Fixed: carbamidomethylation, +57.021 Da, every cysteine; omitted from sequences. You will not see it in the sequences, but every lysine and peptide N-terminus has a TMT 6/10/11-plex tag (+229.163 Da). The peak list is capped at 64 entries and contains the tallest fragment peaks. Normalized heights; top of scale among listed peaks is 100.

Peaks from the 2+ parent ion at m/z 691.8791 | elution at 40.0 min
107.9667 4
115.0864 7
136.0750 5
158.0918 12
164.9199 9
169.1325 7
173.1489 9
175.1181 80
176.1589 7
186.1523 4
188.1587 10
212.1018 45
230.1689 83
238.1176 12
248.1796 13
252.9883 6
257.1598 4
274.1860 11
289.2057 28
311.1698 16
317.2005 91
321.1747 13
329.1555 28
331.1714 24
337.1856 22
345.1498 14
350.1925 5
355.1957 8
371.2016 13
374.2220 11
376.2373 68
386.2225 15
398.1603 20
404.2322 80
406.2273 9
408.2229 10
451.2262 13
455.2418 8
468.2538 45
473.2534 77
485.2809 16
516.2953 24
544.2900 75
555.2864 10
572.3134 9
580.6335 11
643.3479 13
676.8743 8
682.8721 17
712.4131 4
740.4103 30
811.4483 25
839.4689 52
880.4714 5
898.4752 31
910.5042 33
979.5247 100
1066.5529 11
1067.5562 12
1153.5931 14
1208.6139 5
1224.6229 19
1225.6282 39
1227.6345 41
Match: SSS(-18.01)APVASPNVR
Posterior probability: 0.90
Matched intensity: 76%; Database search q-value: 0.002; Observed mass: 1381.744 Da; Residues whose order the peaks leave open: P5-V6, P9-N10
Fragment annotation: y1 at 175.1181, y2 at 274.1860, y4 at 485.2809, y5 at 572.3134, y6 at 643.3479, y8 at 839.4689, y9 at 910.5042, y10 at 979.5247, y11 at 1066.5529, b1 at 317.2005, b2 at 404.2322, b3 at 473.2534, b4 at 544.2900, b6 at 740.4103, b7 at 811.4483, b8 at 898.4752, y1-NH3 at 158.0918, y2-NH3 at 257.1598, y3-NH3 at 371.2016, y4-NH3 at 468.2538, y5-NH3 at 555.2864, b2-H2O at 386.2225, b3-H2O at 455.2418, b8-H2O at 880.4714, a1 at 289.2057, a2 at 376.2373, a4 at 516.2953, a6 at 712.4131, parent-H2O++ at 682.8721, internal PN at 212.1018, internal S(-18.01)AP at 238.1176, internal PNV at 311.1698, internal S(-18.01)APV at 337.1856, internal PVAS at 355.1957, whole tag at 230.1689, y11 isotope at 1067.5562

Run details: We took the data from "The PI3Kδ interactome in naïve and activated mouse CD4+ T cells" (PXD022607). This sample is of Mus musculus origin. Recorded for this sample: material: CD4+ T cell blasts; extract: streptavidin affinity purification; mixed: p110δ-AviTag vs control pull-down, unstimulated vs TCR-stimulated. Protease: trypsin. Setup: Q Exactive Plus, HCD.